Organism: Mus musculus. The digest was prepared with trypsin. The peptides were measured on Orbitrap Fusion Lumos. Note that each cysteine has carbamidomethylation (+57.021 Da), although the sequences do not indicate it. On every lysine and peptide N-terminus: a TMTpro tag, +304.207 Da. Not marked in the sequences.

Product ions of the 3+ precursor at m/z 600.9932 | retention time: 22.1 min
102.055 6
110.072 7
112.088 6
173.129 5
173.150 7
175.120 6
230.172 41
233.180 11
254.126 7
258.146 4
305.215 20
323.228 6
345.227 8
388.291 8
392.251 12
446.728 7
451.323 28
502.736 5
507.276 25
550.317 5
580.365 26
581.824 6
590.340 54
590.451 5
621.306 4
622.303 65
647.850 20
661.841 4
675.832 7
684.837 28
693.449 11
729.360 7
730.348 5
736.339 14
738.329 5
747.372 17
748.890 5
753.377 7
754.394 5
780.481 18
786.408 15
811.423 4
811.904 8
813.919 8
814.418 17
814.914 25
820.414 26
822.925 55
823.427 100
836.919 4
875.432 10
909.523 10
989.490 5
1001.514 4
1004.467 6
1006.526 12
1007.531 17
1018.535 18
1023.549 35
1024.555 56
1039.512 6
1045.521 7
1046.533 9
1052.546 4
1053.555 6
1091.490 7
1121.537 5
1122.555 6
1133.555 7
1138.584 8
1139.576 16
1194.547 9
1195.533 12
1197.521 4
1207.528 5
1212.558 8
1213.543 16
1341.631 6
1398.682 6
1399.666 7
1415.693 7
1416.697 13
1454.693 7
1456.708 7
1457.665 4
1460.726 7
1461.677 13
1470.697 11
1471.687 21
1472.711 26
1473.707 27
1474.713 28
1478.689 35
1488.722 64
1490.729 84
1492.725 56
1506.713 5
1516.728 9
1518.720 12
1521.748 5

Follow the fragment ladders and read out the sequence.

The precursor is at m/z 600.9932, its charge is 3+, and its neutral mass is 1799.958 Da.

Reading from the C-terminal end, the y series starts at water plus a proton (19.018):
y1 451.323: +432.305 = K(+304.21)
y2 580.365: +129.042 = E
y3 693.449: +113.084 = L/I
y4 780.481: +87.032 = S
y5 909.523: +129.042 = E
From the final y ion to the whole peptide (MH+): 891.44 = unidentified residues

b series, reading in from the N-terminus, initial value a proton (1.007):
b1 392.251: +391.244 = S with the terminal +304.21
b2 507.276: +115.025 = D
b3 622.303: +115.027 = D
b4 736.339: +114.036 = N

Given the precursor mass, the b ion at 736.339 and the y ion at 909.523 break bonds that are 156.11 apart: R

Peptide matched to the spectrum: SDDNRESLEK, computed mass 1799.951 Da. Caveat: nothing in these steps tells L from I.

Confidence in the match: confident, 99%
Labelled peaks:
m/z 622.303: b3
m/z 590.340: y7^2
m/z 451.323: y1
m/z 580.365: y2
m/z 507.276: b2
m/z 305.215: whole tag
m/z 647.850: y8^2
m/z 780.481: y4
m/z 736.339: b4
m/z 392.251: b1
m/z 693.449: y3
m/z 875.432: b5-NH3
m/z 909.523: y5
m/z 675.832: b9^2
m/z 446.728: b5^2
m/z 1091.490: b7-NH3
m/z 112.088: immonium R-NH3
m/z 102.055: immonium E
m/z 581.824: y7-NH3^2
m/z 1004.467: b6-NH3
m/z 502.736: b6-NH3^2